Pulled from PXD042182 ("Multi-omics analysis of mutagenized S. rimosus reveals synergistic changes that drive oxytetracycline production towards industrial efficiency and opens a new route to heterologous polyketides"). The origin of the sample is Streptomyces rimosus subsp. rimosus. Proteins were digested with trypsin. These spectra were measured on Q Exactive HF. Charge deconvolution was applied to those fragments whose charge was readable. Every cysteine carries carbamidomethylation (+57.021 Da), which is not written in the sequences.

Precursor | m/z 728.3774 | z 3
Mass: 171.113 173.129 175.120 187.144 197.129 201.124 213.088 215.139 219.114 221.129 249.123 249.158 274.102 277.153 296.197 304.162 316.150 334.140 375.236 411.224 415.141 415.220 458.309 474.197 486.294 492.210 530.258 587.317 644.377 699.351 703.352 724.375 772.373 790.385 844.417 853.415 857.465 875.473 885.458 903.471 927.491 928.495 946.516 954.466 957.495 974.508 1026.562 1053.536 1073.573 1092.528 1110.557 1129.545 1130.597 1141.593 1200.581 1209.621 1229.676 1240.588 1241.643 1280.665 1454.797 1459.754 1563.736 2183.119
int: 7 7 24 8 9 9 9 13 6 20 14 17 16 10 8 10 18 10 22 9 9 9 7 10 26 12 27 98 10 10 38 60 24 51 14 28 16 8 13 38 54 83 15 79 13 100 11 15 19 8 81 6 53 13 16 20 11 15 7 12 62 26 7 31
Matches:
* RGFNIDSLAVGVTEHPDISR | 99%
PTMs: none
Formula: C94H151N29O31
Calculated monoisotopic mass: 2182.1131 Da
Error: -1.2 ppm
Backbone bonds with an ion: 12 of 19
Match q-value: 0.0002
Residues the ladder does not order: R1-D6, P16-D17, I18-S19
Fragment assignments: {"internal-AV": 171.11, "internal-SL-CO": 173.13, "y1+": 175.12, "internal-SL": 201.12, "internal-PD": 213.09, "internal-IDS": 316.15, "y3+": 375.24, "y5+": 587.32, "b6+": 703.35, "y6+": 724.38, "b7-H2O+": 772.37, "b7+": 790.39, "y7+": 853.42, "a8+": 875.47, "b8-H2O+": 885.46, "b8+": 903.47, "a9+": 946.52, "y8+": 954.47, "b9+": 974.51, "y9+": 1053.54, "b10+": 1073.57, "y10+": 1110.56, "b11+": 1130.60, "y11+": 1209.62, "b12+": 1229.68, "y12+": 1280.67, "b14+": 1459.75, "p+": 2183.12}